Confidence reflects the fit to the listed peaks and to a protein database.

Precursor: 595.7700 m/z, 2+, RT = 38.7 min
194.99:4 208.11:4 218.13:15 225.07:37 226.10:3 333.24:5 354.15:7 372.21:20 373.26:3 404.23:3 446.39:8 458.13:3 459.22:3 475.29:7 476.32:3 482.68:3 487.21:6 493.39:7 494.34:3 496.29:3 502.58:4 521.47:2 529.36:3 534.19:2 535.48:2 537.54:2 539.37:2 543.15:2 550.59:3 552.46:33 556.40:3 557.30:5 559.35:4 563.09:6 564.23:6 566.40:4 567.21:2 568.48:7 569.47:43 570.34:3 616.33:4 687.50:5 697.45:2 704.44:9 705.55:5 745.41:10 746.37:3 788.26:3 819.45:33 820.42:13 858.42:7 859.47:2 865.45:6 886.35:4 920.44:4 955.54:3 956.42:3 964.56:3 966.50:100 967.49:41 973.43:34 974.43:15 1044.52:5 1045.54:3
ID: SHFDEELDAK
Reliability: 99%
Monoisotopic mass: 1189.5251 Da; Precursor mass error: +0.3 ppm; Bond coverage: 9 of 9; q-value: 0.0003; Protein's organism: Mesomycoplasma hyopneumoniae
Ion assignments:
194.99 4 ?
208.11 4 ?
218.13 15 y2
225.07 37 b2
226.10 3 ?
333.24 5 y3
354.15 7 b3-H2O
372.21 20 b3
373.26 3 b3 isotope
404.23 3 ?
446.39 8 y4
458.13 3 ?
459.22 3 a4
475.29 7 ?
476.32 3 ?
482.68 3 ?
487.21 6 b4
493.39 7 ?
494.34 3 ?
496.29 3 ?
502.58 4 ?
521.47 2 ?
529.36 3 ?
534.19 2 ?
535.48 2 ?
537.54 2 ?
539.37 2 ?
543.15 2 ?
550.59 3 ?
552.46 33 y9^2
556.40 3 ?
557.30 5 y5-H2O
559.35 4 ?
563.09 6 ?
564.23 6 ?
566.40 4 ?
567.21 2 ?
568.48 7 ?
569.47 43 ?
570.34 3 ?
616.33 4 b5
687.50 5 ?
697.45 2 ?
704.44 9 y6
705.55 5 y6 isotope
745.41 10 b6
746.37 3 b6 isotope
788.26 3 ?
819.45 33 y7
820.42 13 y7 isotope
858.42 7 b7
859.47 2 b7 isotope
865.45 6 ?
886.35 4 ?
920.44 4 ?
955.54 3 ?
956.42 3 ?
964.56 3 ?
966.50 100 y8
967.49 41 y8 isotope
973.43 34 b8
974.43 15 b8 isotope
1044.52 5 b9
1045.54 3 b9 isotope

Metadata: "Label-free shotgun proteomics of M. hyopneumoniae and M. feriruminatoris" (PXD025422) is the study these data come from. Species listed for the study: Mesomycoplasma hyopneumoniae 232 and Mycoplasma feriruminatoris. Sample details: strain: 232; material: cells; medium: Hayflick medium without glucose with 0.5% sodium pyruvate; time: 48 h growth. Cleavage enzyme: trypsin. Tandem mass spectra were obtained on LTQ Orbitrap Velos by means of CID fragmentation. MS2 resolution: low (0.5 m/z tolerance).